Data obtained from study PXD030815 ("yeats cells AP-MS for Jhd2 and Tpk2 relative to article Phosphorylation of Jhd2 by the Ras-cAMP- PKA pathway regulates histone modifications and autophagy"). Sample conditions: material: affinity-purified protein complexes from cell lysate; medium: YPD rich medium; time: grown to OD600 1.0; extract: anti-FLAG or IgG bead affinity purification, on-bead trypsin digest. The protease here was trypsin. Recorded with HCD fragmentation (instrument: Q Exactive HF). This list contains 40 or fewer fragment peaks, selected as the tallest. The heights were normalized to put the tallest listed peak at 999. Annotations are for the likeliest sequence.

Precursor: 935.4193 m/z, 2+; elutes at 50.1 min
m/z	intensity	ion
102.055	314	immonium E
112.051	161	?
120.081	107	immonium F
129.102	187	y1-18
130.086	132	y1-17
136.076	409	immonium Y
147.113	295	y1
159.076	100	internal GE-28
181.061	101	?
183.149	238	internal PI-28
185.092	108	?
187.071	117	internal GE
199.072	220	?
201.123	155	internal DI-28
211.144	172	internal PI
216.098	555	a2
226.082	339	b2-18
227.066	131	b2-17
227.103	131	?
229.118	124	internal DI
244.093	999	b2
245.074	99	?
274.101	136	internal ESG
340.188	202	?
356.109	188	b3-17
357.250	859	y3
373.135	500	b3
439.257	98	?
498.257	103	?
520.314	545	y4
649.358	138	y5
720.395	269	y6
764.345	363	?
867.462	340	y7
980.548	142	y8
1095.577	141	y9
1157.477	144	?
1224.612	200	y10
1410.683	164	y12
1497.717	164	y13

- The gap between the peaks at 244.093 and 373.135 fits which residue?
  Peak-to-peak difference 129.042; matches glutamate (E), residue mass 129.043.

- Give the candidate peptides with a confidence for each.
  NEESGEEDIFAEYPIK (99%)

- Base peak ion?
  The ion b2 accounts for m/z 244.093: the first 2 residues (NE), charge 1+.

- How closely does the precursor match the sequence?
  Since the calculated m/z is 935.4231, the error works out to -4.0 ppm.

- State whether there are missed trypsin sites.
  The peptide contains none.

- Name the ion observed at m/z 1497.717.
  m/z 1497.717 is labelled y13, which refers to the last 13 residues (SGEEDIFAEYPIK), charge 1+.